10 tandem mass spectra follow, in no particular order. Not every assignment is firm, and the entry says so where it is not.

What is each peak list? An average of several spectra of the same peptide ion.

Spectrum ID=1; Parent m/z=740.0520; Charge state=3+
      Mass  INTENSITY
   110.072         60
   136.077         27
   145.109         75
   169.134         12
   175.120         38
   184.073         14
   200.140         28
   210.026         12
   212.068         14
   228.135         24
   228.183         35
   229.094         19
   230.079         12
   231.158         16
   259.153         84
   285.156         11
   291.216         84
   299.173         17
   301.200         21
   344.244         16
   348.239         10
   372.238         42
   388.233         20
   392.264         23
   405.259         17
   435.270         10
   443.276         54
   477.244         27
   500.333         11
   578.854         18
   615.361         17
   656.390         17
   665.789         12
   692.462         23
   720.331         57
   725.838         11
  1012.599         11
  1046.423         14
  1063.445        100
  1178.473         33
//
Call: [iTRAQ4plex]-NIAVNLK[iTRAQ4plex]NGNGDNESSQR, probability 0.90
Annotation:
175.120  y1
477.244  y4
720.331  y6
1063.445  y10
259.153  b1
372.238  b2
443.276  b3
656.390  b5
1046.423  y10-NH3
231.158  a1
344.244  a2
200.140  internal NL-CO
228.135  internal NL
229.094  internal GNG
230.079  internal DN
285.156  internal AVN
500.333  internal NLK[iTRAQ4plex]
145.109  intact tag

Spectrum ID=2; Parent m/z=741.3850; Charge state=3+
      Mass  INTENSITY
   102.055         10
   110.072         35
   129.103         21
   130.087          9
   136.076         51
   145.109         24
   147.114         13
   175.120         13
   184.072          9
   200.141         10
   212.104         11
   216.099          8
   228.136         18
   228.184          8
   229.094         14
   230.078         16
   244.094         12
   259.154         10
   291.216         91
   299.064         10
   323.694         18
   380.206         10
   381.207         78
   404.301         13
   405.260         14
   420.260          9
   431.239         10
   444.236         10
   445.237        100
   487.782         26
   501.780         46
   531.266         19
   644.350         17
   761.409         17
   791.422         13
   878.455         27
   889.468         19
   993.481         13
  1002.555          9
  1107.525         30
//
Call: [iTRAQ4plex]-NK[iTRAQ4plex]DDQLINDSFIQNNR, probability 0.99
Annotation:
175.120  y1
531.266  y4
644.350  y5
791.422  y6
878.455  y7
993.481  y8
1107.525  y9
259.154  b1
323.694  b3++
761.409  b4
381.207  b4++
889.468  b5
445.237  b5++
1002.555  b6
501.780  b6++
200.141  internal IN-CO
216.099  internal DQ-CO
228.136  internal IN
229.094  internal NN
230.078  internal ND
244.094  internal DQ
145.109  intact tag

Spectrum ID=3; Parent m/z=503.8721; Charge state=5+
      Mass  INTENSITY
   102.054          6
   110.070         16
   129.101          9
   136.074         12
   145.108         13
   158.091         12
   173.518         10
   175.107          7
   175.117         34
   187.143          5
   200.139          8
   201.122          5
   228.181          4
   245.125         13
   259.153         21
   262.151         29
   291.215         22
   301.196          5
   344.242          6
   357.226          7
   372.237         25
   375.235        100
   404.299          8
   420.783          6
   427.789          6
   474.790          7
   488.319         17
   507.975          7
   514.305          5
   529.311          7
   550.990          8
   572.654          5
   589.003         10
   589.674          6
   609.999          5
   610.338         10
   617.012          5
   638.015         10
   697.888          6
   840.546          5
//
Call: [iTRAQ4plex]-NIPLK[iTRAQ4plex]EM[Oxidation]K[iTRAQ4plex]S[Phospho]NENTIISR, probability 0.60; [iTRAQ4plex]-NIPLK[iTRAQ4plex]EM[Oxidation]K[iTRAQ4plex]SNENT[Phospho]IISR, probability 0.30
The doubt is over which residue is modified.
Annotation, assuming the first:
175.117  y1
262.151  y2
375.235  y3
488.319  y4
259.153  b1
372.237  b2
427.789  b5++
158.091  y1-NH3
245.125  y2-NH3
357.226  y3-H2O
344.242  a2
201.122  internal IS
102.054  immonium E
145.108  intact tag

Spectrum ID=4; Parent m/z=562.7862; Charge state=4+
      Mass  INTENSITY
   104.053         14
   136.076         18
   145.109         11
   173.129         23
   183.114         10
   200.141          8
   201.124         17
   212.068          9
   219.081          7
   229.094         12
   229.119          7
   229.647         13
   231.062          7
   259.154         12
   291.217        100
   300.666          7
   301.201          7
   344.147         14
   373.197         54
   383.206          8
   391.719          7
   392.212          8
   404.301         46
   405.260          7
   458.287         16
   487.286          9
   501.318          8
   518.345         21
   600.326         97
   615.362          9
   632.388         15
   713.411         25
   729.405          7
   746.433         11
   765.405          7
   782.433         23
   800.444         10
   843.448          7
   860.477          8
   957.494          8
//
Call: [iTRAQ4plex]-NNINLSLDDMNNNNNLK[iTRAQ4plex], probability 0.99
Annotation:
291.217  y1
404.301  y2
518.345  y3
632.388  y4
746.433  y5
860.477  y6
259.154  b1
373.197  b2
600.326  b4
713.411  b5
800.444  b6
501.318  y3-NH3
615.362  y4-NH3
729.405  y5-NH3
843.448  y6-NH3
957.494  y7-NH3
782.433  b6-H2O
458.287  a3
173.129  internal LS-CO
183.114  internal LS-H2O
201.124  internal LS
229.094  internal NN
229.119  internal LD
231.062  internal DD
344.147  internal LDD
104.053  immonium M
145.109  intact tag

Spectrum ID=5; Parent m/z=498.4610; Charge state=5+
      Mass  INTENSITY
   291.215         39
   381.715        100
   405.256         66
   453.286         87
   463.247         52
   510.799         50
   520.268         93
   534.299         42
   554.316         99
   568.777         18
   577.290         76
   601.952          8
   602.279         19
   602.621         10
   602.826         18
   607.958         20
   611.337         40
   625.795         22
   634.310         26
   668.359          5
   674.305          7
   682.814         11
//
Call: [iTRAQ4plex]-SEK[iTRAQ4plex]EYNNNNSDK[iTRAQ4plex]VENK[iTRAQ4plex], probability 0.99
Annotation:
291.215  y1
405.256  y2
534.299  y3
453.286  y5++
510.799  y6++
554.316  y7++
611.337  y8++
668.359  y9++
381.715  b4++
463.247  b5++
520.268  b6++
577.290  b7++
634.310  b8++
602.826  y8-NH3++
568.777  b7-NH3++
625.795  b8-NH3++
682.814  b9-NH3++

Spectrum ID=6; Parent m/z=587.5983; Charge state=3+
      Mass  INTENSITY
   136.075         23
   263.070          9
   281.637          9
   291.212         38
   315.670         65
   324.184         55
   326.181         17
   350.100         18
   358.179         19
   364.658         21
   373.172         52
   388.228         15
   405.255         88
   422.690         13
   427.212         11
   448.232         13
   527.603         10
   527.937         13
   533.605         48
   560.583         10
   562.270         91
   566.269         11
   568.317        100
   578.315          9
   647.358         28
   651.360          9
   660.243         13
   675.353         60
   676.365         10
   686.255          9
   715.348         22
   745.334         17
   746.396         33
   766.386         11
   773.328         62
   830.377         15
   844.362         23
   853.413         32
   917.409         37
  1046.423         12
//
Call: [iTRAQ4plex]-SFS[Phospho]NIASDM[Oxidation]YNK[iTRAQ4plex], probability 0.65; [iTRAQ4plex]-S[Phospho]FSNIASDM[Oxidation]YNK[iTRAQ4plex], probability 0.35
The doubt is over which residue is modified.
Annotation, assuming the first:
291.212  y1
405.255  y2
568.317  y3
715.348  y4
358.179  y4++
830.377  y5
917.409  y6
660.243  b4
773.328  b5
844.362  b6
1046.423  b8
388.228  y2-NH3
651.360  y4-CH4SO
326.181  y4-CH4SO++
766.386  y5-CH4SO
853.413  y6-CH4SO
448.232  b3-H3PO4
562.270  b4-H3PO4
675.353  b5-H3PO4
746.396  b6-H3PO4
745.334  a5
566.269  precursor-CH4SO+++
263.070  internal DM[Oxidation]
350.100  internal SDM[Oxidation]
136.075  immonium Y
676.365  b5-H3PO4 isotope

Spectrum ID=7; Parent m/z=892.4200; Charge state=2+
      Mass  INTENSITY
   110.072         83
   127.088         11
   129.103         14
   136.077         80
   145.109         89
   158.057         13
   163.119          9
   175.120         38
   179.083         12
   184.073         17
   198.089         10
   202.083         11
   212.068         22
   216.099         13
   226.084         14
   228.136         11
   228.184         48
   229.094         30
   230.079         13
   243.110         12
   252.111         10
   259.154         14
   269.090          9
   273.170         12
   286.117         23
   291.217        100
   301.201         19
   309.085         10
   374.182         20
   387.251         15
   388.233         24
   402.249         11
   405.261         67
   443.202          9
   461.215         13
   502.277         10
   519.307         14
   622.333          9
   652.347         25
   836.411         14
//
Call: [iTRAQ4plex]-NDSLNNTNDNSLYR, probability 0.90
Annotation:
175.120  y1
652.347  y5
259.154  b1
374.182  b2
461.215  b3
443.202  b3-H2O
136.077  immonium Y
145.109  intact tag

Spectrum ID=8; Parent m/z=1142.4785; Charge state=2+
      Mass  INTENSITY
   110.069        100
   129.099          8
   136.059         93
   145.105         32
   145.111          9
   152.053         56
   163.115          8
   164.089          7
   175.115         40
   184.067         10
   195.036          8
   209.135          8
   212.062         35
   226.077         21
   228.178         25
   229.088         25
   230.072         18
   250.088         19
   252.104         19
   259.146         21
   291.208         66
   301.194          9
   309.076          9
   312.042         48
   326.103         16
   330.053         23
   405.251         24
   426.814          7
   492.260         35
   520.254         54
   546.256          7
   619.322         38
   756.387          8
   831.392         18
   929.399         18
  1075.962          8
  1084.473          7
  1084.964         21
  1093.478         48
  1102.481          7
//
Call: [iTRAQ4plex]-NNFVHNGES[Phospho]DDERNEAGR, probability 0.90
Annotation:
175.115  y1
546.256  y5
831.392  y7
259.146  b1
520.254  b3
619.322  b4
756.387  b5
929.399  y8-NH3
492.260  a3
1093.478  precursor-H3PO4++
110.069  immonium H
145.105  intact tag

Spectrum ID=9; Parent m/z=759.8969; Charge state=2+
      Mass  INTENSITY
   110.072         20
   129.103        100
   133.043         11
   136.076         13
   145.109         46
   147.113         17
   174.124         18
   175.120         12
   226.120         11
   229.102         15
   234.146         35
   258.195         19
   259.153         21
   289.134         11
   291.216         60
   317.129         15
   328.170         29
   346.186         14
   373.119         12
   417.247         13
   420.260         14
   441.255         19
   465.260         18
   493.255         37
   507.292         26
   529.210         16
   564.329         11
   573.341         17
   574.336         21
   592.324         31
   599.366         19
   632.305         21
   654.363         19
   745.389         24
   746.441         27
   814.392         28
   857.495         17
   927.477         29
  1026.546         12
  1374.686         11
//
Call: [iTRAQ4plex]-NSFVLC[Carbamidomethyl]FSEK[iTRAQ4plex], probability 0.99
Annotation:
291.216  y1
420.260  y2
507.292  y3
654.363  y4
814.392  y5
927.477  y6
1026.546  y7
259.153  b1
346.186  b2
493.255  b3
592.324  b4
465.260  a3
564.329  a4
133.043  immonium C(cam)
145.109  intact tag

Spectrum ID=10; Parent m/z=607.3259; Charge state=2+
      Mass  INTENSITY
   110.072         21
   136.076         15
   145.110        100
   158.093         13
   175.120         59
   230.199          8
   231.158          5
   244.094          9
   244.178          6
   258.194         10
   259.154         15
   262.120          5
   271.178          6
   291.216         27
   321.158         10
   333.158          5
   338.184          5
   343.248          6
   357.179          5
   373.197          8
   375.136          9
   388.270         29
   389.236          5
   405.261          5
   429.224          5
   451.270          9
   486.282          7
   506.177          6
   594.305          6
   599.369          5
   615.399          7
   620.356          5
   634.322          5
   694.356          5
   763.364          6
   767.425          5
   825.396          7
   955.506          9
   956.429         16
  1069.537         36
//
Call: [iTRAQ4plex]-NSTFFNAIR, probability 0.99
Annotation:
175.120  y1
620.356  y5
767.425  y6
955.506  y8
259.154  b1
594.305  b4
158.093  y1-NH3
271.178  y2-NH3
429.224  b3-H2O
231.158  a1
333.158  internal FNA
145.110  intact tag

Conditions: Sample origin: Plasmodium falciparum. The experiment used HCD for fragmentation.